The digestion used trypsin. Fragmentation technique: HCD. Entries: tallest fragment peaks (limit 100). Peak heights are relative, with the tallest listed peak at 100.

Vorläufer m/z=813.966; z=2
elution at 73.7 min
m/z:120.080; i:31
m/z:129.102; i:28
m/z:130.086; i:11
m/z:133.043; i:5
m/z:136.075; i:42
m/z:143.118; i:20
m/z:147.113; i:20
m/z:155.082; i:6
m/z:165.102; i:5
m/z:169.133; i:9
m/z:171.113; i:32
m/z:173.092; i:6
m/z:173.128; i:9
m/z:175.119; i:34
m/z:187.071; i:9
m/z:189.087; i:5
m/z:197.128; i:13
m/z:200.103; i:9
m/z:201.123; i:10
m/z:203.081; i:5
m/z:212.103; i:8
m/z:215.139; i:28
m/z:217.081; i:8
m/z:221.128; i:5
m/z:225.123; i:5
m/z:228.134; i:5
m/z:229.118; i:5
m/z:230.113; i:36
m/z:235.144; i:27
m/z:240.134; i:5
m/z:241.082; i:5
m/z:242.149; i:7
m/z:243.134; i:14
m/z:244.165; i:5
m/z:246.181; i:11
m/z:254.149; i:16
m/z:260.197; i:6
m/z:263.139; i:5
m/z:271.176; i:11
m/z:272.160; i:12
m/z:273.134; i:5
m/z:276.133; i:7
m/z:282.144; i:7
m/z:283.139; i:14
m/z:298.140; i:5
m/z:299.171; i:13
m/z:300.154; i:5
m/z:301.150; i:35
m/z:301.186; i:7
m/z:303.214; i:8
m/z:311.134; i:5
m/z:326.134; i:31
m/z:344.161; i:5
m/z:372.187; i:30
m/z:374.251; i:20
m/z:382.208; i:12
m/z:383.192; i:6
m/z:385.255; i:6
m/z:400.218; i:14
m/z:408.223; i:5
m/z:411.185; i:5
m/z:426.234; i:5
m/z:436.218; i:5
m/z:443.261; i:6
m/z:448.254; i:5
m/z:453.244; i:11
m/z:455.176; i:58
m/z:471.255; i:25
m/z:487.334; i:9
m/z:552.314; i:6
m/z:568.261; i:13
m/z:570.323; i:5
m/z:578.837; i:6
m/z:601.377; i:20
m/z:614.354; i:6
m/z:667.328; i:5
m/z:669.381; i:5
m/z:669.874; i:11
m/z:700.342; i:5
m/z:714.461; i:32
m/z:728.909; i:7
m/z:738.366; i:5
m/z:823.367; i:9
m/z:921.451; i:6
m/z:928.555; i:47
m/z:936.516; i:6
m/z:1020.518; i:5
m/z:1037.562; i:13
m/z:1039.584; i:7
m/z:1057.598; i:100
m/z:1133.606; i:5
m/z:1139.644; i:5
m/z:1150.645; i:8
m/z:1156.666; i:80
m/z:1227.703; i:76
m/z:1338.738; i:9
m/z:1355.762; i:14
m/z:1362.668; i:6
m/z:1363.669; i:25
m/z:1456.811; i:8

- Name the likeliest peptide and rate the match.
  VATQAVEDVLNIAKR (almost certain)

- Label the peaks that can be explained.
  143.118 [a2]; 155.082 [internal AT-H2O]; 171.113 [b2]; 173.092 [internal AT]; 175.119 [y1]; 200.103 [internal QA]; 201.123 [internal VE-CO]; 212.103 [internal TQ-H2O]; 228.134 [internal LN]; 229.118 [internal VE]; 230.113 [internal TQ]; 244.165 [a3]; 254.149 [b3-H2O]; 272.160 [b3]; 282.144 [internal AVE-H2O]; 283.139 [internal ATQ-H2O]; 299.171 [internal QAV]; 300.154 [internal AVE]; 301.150 [internal ATQ]; 303.214 [y2]; 372.187 [internal ATQA]; 374.251 [y3]; 382.208 [b4-H2O]; 383.192 [b4-NH3]; 400.218 [b4]; 443.261 [a5]; 453.244 [b5-H2O]; 471.255 [b5]; 487.334 [y4]; 552.314 [b6-H2O]; 570.323 [b6]; 578.837 [y10²⁺]; 601.377 [y5]; 614.354 [y11²⁺]; 669.381 [y12-H2O²⁺]; 669.874 [y12-NH3²⁺]; 714.461 [y6]; 728.909 [y13²⁺]; 928.555 [y8]; 1039.584 [y9-H2O]; 1057.598 [y9]; 1139.644 [y10-NH3]; 1156.666 [y10]; 1227.703 [y11]; 1338.738 [y12-NH3]; 1355.762 [y12]; 1456.811 [y13]

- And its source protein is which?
  NAD kinase 2, mitochondrial (NADK2, Q4G0N4), residues 326 to 340.

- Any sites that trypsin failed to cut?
  Yes: after K14 (1 in all).

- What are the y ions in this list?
  y1, y2, y3, y4, y5, y6, y8, y9, y10, y11, y12 and y13.

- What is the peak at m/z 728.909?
  m/z 728.909 represents y13²⁺, namely the last 13 residues (TQAVEDVLNIAKR), charge 2+.